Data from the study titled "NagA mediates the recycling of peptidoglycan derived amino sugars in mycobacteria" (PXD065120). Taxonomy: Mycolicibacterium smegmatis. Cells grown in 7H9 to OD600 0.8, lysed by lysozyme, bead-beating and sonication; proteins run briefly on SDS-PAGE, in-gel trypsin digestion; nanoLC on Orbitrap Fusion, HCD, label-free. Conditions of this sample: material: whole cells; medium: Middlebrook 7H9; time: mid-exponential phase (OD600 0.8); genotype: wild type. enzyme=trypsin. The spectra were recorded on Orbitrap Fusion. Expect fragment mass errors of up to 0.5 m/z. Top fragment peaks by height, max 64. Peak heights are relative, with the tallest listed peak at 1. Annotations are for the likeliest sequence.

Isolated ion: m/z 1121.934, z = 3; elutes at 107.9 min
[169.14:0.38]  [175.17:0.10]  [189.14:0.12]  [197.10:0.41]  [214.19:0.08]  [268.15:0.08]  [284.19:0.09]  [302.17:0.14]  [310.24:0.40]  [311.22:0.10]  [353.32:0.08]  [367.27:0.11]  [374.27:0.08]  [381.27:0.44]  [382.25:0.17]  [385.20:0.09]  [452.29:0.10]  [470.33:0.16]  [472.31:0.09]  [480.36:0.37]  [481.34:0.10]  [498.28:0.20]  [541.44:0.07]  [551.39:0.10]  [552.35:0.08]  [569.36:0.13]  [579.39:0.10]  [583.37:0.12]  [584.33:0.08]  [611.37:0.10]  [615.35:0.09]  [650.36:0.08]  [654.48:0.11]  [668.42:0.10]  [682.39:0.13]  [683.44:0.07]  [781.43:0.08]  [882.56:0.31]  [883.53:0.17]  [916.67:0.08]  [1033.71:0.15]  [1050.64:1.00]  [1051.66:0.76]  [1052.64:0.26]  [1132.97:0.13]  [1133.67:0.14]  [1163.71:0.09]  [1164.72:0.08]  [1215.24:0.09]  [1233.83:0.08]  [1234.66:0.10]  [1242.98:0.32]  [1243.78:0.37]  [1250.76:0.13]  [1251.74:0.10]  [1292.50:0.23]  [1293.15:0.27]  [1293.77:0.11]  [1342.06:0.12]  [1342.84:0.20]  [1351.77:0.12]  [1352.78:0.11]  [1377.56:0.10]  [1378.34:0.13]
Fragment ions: y1 at 175.17; y4 at 374.27; y7 at 615.35; y10 at 882.56; y12 at 1050.64; y13 at 1163.71; y14 at 1250.76; y15 at 1351.77; y24++ at 1132.97; y26++ at 1242.98; y27++ at 1292.50; y28++ at 1342.06; y29++ at 1377.56; b2 at 189.14; b3 at 302.17; b5 at 498.28; b6 at 611.37; b7 at 682.39; b8 at 781.43; b13++ at 650.36; y6-NH3 at 541.44; b3-H2O at 284.19; b4-H2O at 381.27; b5-H2O at 480.36; a6 at 583.37; y5-NH3 or a5 at 470.33; b5-H2O M+1 at 481.34; b7 M+1 at 683.44; y10 M+1 at 883.53; y12 M+1 at 1051.66; y13 M+1 at 1164.72; y14 M+1 at 1251.74; y15 M+1 at 1352.78
Match: MGLPVLAVVGYAQSFADGVHTSIPAPGLGALGAAR - 90%
Modified residues: none; Theoretical neutral mass: 3362.7809 Da; Cleavages seen: 17 of 34; Taxon: Mycolicibacterium smegmatis; Measured neutral mass: 3362.780 Da